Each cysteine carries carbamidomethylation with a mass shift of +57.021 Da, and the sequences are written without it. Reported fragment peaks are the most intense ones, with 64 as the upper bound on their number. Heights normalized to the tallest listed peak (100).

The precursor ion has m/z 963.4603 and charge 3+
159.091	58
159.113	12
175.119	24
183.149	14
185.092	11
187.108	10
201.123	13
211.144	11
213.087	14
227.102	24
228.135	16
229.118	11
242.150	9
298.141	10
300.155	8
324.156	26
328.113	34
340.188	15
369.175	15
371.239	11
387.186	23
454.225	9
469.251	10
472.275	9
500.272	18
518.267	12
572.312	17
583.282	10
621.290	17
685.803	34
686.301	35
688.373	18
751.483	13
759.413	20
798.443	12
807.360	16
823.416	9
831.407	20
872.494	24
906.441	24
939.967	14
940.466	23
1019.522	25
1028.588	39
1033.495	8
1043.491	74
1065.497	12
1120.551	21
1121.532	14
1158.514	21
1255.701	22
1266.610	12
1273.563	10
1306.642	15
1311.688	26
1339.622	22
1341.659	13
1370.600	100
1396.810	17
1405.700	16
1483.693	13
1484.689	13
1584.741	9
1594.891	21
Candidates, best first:
1. TGIDLPPEPEAWVIPDDPDCVSNPVR [99%]
Modified residues: only the fixed ones | Elemental formula: C127H194N32O43S | Calculated mass: 2887.3698 Da | Mass error: -3.7 ppm | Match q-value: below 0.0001 | Protein: Monooxygenase (SPO3682, Q5LM81) | Protein positions: 306-331 | Species: Ruegeria pomeroyi | Stretches of unproven order: T1-D4, P6-E8, P9-A11, P18-D19, C20-V21, S22-N23, P24-V25
Ions assigned: imm(W) = 159.091 | internal VS-CO = 159.113 | y1 = 175.119 | internal LP-CO = 183.149 | internal PD-CO = 185.092 | internal VS = 187.108 | internal ID-CO = 201.123 | internal LP = 211.144 | internal PD = 213.087 | internal PE = 227.102 | internal ID = 229.118 | internal PEA = 298.141 | internal PPE = 324.156 | internal PDD = 328.113 | b4-H2O = 369.175 | y3 = 371.239 | b4 = 387.186 | a5 = 472.275 | b5 = 500.272 | y5 = 572.312 | internal PPEPEA = 621.290 | y12++ = 685.803 | y12++ 13C = 686.301 | b8 = 823.416 | y7 = 831.407 | y18++ = 1033.495 | y9 = 1043.491 | b11 = 1120.551 | y10 = 1158.514 | y11 = 1273.563 | b12 = 1306.642 | y12 = 1370.600 | b13 = 1405.700 | y13 = 1483.693 | y13 13C = 1484.689

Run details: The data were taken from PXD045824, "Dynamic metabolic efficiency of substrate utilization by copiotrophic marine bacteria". Organisms in this study: Alteromonas macleodii and Ruegeria pomeroyi DSS-3. Sample details: strain: DSS-3; material: cells; medium: glucose + acetate. Proteolysis: trypsin. The mass spectrometer used for acquisition was Orbitrap Fusion.